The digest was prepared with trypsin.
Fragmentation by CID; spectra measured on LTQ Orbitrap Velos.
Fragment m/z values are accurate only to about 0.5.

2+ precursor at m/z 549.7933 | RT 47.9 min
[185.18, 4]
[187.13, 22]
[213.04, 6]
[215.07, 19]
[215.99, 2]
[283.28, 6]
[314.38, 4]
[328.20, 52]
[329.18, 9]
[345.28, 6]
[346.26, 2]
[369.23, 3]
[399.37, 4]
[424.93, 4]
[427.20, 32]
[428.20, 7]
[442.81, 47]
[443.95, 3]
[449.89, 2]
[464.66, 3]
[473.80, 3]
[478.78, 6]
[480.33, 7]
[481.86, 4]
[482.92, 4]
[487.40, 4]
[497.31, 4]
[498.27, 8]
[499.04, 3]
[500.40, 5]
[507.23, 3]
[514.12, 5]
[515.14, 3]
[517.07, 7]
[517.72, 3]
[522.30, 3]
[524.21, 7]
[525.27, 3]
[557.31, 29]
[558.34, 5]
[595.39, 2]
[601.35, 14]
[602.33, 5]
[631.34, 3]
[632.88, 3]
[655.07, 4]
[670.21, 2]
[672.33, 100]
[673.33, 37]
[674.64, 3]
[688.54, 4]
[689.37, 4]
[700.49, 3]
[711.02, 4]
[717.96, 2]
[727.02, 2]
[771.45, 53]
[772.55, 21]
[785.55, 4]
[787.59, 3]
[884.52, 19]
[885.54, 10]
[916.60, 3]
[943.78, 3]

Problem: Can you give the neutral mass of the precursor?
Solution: Applying (m/z − 1.00728) × 2 yields 1097.572 Da.

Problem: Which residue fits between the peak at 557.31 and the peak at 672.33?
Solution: The gap amounts to 115.02; the matching residue is aspartate (D) at residue mass 115.03.

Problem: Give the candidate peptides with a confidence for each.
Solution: DVLVDPDAVR, probability 99%

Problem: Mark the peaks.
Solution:
187.13 → a2+
215.07 → b2+
328.20 → b3+
345.28 → y3+
399.37 → a4+
427.20 → b4+
428.20 → b4+ isotope
442.81 → y8++
524.21 → b5-H2O+
557.31 → y5+
558.34 → y5+ isotope
672.33 → y6+
673.33 → y6+ isotope
771.45 → y7+
772.55 → y7+ isotope
884.52 → y8+
885.54 → y8+ isotope

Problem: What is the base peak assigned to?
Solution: The peak at m/z 672.33 is assigned to y6+, which represents the last 6 residues (DPDAVR), charge 1+.

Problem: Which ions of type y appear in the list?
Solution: y3, y5, y6, y7 and y8.

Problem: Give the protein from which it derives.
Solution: F-box domain-containing protein (FBXW10B, A0A8D1RS82), residues 260 to 269 (shared; other genes: 3).

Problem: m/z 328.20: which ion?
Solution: It is b3+ at m/z 328.20: the first 3 residues (DVL), charge 1+.